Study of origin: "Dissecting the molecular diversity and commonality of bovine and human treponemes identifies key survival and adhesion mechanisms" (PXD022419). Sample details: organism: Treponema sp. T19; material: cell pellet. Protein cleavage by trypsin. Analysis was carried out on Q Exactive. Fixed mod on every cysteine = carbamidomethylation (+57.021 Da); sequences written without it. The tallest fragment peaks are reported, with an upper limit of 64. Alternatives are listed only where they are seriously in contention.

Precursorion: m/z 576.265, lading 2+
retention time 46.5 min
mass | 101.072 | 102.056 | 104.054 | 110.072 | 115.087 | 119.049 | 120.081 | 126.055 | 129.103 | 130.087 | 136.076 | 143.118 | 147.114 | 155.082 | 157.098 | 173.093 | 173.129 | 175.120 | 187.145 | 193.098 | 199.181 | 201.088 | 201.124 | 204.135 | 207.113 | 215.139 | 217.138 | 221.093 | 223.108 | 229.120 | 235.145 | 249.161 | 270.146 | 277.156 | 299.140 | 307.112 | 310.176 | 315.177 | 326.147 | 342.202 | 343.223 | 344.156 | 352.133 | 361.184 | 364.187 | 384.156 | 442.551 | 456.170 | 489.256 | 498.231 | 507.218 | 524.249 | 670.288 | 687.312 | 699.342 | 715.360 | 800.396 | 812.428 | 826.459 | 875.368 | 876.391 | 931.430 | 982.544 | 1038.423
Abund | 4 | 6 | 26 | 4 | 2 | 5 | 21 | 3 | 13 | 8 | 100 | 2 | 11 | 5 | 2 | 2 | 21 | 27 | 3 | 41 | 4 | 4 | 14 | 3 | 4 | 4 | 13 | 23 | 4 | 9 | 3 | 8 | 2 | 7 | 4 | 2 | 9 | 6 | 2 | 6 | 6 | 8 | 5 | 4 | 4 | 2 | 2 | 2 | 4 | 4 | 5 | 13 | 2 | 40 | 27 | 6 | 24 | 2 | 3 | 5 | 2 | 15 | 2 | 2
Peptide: GYMIYYGER
Confidence: confident
Calculated monoisotopic mass: 1150.5117 Da
Share of listed intensity explained: 57%
Cleavages seen: 6 of 8
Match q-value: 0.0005
Protein: Fibronectin type-III domain-containing protein (HMPREF9195_00686, A0AA87NTW4)
Position in protein: 429-437
Neutral mass: 1150.515 Da
Residues the ladder does not order: G1-Y2, G7-E8
Marked peaks:
mz,ion
136.076,imm Y
193.098,a2
687.312,y5
175.120,y1
104.054,imm M
800.396,y6
221.093,b2
931.430,y7
524.249,y4
344.156,y5^2+
249.161,internal-IY-CO
277.156,internal-IY
102.056,imm E
507.218,y4-NH3
352.133,b3
361.184,y3
670.288,y5-NH3
384.156,internal-YYG